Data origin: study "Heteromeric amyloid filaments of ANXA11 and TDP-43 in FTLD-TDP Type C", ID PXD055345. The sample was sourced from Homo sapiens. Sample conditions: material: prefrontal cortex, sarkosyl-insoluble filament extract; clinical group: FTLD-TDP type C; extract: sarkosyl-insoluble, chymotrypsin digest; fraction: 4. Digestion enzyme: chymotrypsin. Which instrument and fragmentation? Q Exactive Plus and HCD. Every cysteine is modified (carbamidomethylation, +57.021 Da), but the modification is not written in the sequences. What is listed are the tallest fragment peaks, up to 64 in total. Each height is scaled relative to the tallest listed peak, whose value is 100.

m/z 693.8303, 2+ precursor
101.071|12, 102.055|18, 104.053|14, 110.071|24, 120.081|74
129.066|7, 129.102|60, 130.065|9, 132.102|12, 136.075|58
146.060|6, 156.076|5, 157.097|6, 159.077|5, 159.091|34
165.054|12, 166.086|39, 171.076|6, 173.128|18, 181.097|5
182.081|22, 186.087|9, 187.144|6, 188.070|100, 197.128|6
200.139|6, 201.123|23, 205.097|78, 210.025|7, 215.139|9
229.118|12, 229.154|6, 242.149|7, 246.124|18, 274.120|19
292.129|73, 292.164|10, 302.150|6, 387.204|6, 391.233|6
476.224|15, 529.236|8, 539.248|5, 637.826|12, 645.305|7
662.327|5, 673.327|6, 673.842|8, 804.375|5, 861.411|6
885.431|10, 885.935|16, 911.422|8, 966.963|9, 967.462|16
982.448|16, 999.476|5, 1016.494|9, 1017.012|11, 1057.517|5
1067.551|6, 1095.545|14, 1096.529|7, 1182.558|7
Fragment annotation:
102.055,imm E
120.081,imm F
136.075,imm Y
159.091,imm W
205.097,y1
274.120,y2-H2O
292.129,y2
292.164,b2
387.204,y3-H2O
391.233,b3
911.422,b7
982.448,b8
1095.545,b9
1182.558,b10
ID: YKVFEEDALSW (0.99)
PTMs: none; Bonds covered: 6 of 10; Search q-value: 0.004; Order not shown by the fragments: Y1-K2, F4-D7